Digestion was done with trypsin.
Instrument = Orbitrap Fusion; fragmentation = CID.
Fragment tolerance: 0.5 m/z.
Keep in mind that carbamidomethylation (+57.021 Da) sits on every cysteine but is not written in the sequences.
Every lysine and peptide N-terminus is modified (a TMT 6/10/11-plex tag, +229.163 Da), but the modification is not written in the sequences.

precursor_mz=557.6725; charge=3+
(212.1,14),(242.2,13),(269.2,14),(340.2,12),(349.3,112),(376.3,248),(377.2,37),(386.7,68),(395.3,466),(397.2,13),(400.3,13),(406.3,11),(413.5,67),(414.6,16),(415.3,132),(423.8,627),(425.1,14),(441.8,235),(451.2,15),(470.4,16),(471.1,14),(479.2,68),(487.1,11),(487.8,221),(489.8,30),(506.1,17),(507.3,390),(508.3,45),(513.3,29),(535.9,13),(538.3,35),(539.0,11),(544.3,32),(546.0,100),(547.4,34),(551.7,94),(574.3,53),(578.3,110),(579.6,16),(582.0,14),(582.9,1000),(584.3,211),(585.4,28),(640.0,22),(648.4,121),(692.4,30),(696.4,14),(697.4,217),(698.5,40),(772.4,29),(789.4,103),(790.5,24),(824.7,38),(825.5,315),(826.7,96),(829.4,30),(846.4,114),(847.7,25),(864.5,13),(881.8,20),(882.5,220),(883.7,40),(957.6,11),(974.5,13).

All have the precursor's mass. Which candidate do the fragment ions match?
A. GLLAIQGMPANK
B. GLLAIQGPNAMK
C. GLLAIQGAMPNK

(B)
Matching b and y ions: 16 for A, 18 for B and 16 for C.

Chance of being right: 99%
Ions assigned:
m/z 582.9: b_10^2
m/z 423.8: y_6^2
m/z 395.3: y_5^2
m/z 507.3: y_2
m/z 825.5: b_6
m/z 376.3: y_1
m/z 441.8: b_7^2
m/z 487.8: y_7^2
m/z 882.5: b_7
m/z 697.4: b_5
m/z 584.3: b_4
m/z 648.4: b_11^2
m/z 846.4: y_6
m/z 349.3: b_5^2
m/z 578.3: y_3
m/z 789.4: y_5
m/z 826.7: b_6 M+1
m/z 551.7: precursor-H2O^3
m/z 413.5: b_6^2
m/z 508.3: y_2 M+1
m/z 698.5: b_5 M+1
m/z 883.7: b_7 M+1
m/z 377.2: y_1 M+1
m/z 538.3: b_9-H2O^2
m/z 547.4: b_9^2
m/z 544.3: y_8^2
m/z 692.4: y_4
m/z 829.4: y_6-NH3
m/z 772.4: y_5-NH3
m/z 513.3: b_3
m/z 585.4: b_4 M+1
m/z 790.5: y_5 M+1
m/z 974.5: y_7